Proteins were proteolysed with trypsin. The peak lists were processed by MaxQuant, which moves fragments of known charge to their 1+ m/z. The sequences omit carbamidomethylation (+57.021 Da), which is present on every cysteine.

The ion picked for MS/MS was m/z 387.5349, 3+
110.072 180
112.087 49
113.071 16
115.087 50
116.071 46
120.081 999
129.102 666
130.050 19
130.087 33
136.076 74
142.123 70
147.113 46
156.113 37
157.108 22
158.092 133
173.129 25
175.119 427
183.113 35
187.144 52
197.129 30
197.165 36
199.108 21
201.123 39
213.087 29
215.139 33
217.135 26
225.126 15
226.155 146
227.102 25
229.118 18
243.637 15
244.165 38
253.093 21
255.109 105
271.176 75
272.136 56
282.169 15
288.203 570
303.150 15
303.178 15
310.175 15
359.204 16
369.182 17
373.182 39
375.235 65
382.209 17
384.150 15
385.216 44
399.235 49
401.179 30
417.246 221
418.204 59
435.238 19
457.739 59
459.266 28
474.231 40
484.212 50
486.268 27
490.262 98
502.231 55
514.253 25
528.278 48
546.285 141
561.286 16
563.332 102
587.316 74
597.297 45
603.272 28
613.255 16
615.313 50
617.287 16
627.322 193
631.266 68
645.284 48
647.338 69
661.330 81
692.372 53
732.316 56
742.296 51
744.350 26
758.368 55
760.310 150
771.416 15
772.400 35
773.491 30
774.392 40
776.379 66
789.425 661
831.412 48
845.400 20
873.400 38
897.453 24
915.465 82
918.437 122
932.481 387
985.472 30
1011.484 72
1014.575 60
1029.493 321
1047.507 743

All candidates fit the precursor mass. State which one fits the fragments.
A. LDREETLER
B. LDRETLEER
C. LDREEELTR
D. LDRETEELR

D

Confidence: almost certain, 99%
Fragment annotation:
y1: 175.119
y2: 288.203
y3: 417.246
y4: 546.285
y5: 647.338
y6: 776.379
y7: 932.481
y8: 1047.507
b2: 229.118
b3: 385.216
b4: 514.253
b5: 615.313
b6: 744.350
b7: 873.400
y1-H2O: 157.108
y1-NH3: 158.092
y2-NH3: 271.176
y3-H2O: 399.235
y4-H2O: 528.278
y6-H2O: 758.368
y7-NH3: 915.465
y7-H2O^2+: 457.739
y8-H2O: 1029.493
b5-H2O: 597.297
a2: 201.123
a4: 486.268
a5: 587.316
a7: 845.400
int. DRE: 401.179
R-NH3 immonium: 112.087